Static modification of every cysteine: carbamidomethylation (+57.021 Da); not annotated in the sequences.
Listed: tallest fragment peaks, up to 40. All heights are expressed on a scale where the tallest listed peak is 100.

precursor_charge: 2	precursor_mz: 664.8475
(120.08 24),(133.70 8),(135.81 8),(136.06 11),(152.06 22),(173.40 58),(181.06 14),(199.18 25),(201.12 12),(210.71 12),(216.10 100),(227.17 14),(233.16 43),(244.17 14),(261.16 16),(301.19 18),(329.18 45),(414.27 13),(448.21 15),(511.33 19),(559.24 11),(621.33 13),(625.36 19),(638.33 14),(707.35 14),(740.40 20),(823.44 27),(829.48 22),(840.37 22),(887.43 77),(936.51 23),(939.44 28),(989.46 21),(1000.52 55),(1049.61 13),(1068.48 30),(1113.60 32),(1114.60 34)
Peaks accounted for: 216.10 [b2] | 887.43 [y8] | 1000.52 [y9] | 329.18 [b3] | 1114.60 [y10 iso1] | 1113.60 [y10] | 823.44 [y8-CH4SO] | 936.51 [y9-CH4SO] | 740.40 [y7] | 625.36 [y6] | 511.33 [y5] | 301.19 [y3] | 244.17 [y2] | 414.27 [y4] | 621.33 [y11++]
Shortlist:
* SQLIM[+15.9949]DNPLGPK | 99%
Chemical formula: C57H97N15O19S
Monoisotopic mass: 1327.6806 Da
Precursor mass error: -0.1 ppm
Cleavages seen: 10 of 11
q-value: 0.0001
Neutral mass: 1327.680 Da

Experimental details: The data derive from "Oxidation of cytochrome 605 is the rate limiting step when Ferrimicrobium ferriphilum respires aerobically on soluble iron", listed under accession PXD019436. The origin of the sample is Ferrimicrobium acidiphilum DSM 19497. Experimental condition: run type: fraction series; strain: DSM 19497; material: cells; fraction: basic reverse phase fraction 08. Digestion enzyme: trypsin. Peptides were fragmented with HCD and the spectra were recorded on Orbitrap Fusion.